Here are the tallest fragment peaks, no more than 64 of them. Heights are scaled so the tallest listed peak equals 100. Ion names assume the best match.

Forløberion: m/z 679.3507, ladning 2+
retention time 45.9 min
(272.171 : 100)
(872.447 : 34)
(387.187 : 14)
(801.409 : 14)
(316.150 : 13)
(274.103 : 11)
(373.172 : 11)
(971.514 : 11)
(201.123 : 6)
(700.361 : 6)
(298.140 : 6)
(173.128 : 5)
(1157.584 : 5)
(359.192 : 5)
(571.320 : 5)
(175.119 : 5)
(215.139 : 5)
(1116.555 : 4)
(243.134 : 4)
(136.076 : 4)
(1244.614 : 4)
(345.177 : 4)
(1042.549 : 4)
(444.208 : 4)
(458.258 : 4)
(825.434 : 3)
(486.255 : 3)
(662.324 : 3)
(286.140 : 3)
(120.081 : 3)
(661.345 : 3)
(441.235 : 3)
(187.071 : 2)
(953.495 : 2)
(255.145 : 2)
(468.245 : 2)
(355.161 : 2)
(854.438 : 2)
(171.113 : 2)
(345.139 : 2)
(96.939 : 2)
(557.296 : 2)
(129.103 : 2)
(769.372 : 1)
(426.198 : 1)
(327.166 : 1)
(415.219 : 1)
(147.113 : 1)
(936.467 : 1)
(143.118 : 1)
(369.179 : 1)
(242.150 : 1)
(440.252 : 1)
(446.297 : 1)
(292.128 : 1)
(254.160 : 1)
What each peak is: y1 +R 175.119 | y2 +P 272.171 | y5 +LAD 571.320 | y6 +E 700.361 | y7 +T 801.409 | y8 +A 872.447 | y10 +AV 1042.549 | y11 +D 1157.584 | y12 +S 1244.614 | b2 +IS 201.123 | b3 +D 316.150 | b4 +A 387.187 | b5 +V 486.255 | b6 +A 557.296 | y2-H2O 254.160 | y2-NH3 255.145 | y8-H2O 854.438 | b3-H2O 298.140 | b4-H2O 369.179 | b5-H2O 468.245 | b8-H2O 769.372 | b10-H2O 953.495 | a2 173.128 | a4 359.192 | a5 458.258 | AV-CO internal 143.118 | AV internal 171.113 | DA internal 187.071 | EL-CO internal 215.139 | AVA internal 242.150 | EL internal 243.134 | SDA internal 274.103 | DAV internal 286.140 | SDAV internal 373.172 | ATEL internal 415.219
Proposed sequence: ISDAVATELADPR
How sure: 99%
Other contenders: none close
Modifications: none | Molecular formula: C57H96N16O22 | Monoisotopic mass: 1356.6885 Da | Mass error: -1.2 ppm | Bonds covered: 10 of 12 | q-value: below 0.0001 | Organism: Paracoccus denitrificans

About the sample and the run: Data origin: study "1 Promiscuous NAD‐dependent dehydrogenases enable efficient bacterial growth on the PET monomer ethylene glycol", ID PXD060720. This one is from Paracoccus denitrificans SD1. The sample: material: cells. The enzyme used for digestion was trypsin. MS instrument: Orbitrap Exploris 480 | fragmentation: HCD.